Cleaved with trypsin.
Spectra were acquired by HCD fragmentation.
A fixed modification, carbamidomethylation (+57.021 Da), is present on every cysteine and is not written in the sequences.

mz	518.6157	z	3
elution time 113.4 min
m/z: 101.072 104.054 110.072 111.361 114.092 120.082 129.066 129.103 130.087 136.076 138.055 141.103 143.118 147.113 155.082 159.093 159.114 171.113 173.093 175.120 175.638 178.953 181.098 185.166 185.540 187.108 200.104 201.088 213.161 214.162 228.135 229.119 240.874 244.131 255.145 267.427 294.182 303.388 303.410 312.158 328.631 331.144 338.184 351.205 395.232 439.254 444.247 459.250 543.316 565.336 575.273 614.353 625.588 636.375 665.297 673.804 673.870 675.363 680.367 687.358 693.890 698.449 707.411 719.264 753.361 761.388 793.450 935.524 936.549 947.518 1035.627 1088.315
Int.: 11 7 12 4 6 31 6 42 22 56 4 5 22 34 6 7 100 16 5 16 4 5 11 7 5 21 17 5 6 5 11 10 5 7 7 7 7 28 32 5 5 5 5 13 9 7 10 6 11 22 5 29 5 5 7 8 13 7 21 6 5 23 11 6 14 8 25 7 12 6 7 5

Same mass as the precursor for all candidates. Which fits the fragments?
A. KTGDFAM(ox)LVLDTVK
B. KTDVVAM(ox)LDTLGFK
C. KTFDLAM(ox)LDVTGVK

Choose B, KTDVVAM(ox)LDTLGFK.

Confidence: confident, 99%
Identified fragments:
- 147.113: y1
- 294.182: y2
- 351.205: y3
- 565.336: y5
- 680.367: y6
- 793.450: y7
- 173.093: b3++
- 444.247: b4
- 543.316: b5
- 614.353: b6
- 761.388: b7
- 129.103: y1-H2O
- 130.087: y1-NH3
- 947.518: y9-CH4SO
- 104.054: M immonium
- 120.082: F immonium